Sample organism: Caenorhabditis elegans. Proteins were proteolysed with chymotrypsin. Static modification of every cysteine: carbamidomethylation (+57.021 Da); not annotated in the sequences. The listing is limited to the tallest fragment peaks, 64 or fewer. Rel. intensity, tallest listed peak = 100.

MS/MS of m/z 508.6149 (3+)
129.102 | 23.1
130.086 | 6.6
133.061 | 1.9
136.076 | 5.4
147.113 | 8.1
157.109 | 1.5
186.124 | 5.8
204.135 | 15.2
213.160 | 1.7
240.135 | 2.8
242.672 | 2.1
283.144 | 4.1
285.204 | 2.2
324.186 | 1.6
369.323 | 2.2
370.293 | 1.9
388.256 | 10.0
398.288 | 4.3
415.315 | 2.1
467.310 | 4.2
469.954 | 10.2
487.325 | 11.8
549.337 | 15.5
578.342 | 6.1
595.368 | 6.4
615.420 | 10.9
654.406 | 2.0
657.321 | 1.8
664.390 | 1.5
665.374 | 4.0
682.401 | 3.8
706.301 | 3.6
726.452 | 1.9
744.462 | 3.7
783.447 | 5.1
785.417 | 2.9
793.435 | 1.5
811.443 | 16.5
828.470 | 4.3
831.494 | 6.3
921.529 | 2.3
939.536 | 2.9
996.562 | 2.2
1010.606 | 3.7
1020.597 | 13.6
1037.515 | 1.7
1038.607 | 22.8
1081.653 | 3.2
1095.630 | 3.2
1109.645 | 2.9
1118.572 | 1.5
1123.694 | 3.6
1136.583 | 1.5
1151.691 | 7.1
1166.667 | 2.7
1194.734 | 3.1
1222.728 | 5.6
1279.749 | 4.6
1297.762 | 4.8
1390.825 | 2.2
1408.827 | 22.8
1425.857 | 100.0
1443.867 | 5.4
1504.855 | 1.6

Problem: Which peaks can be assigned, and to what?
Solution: 129.102 is y1-H2O+, 1038.607 is b9-H3PO4+, 811.443 is b7-H3PO4+, 204.135 is y2+, 487.325 is y5+, 615.420 is y6+, 388.256 is y4+, 147.113 is y1+, 1151.691 is b10-H3PO4+, 130.086 is y1-NH3+, 595.368 is b5-H3PO4+, 831.494 is y8+, 186.124 is y2-H2O+, 1222.728 is b11-H3PO4+, 1279.749 is b12-H3PO4+, 398.288 is b3+, 467.310 is b4-H3PO4+, 283.144 is b4++, 682.401 is b6-H3PO4+, 744.462 is y7+, 939.536 is b8-H3PO4+, 285.204 is b2+, 726.452 is y7-H2O+, 370.293 is a3+, 1037.515 is b8+, 1136.583 is b9+, 1118.572 is b9-H2O+

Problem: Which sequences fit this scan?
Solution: RKIS(ph)QSEKVIAGK [99%]

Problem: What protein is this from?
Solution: Large ribosomal subunit protein eL19 (rpl-19, O02639), residues 186 to 198.

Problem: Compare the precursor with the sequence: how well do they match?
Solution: The calculated m/z is 508.6150, so the error is -0.2 ppm.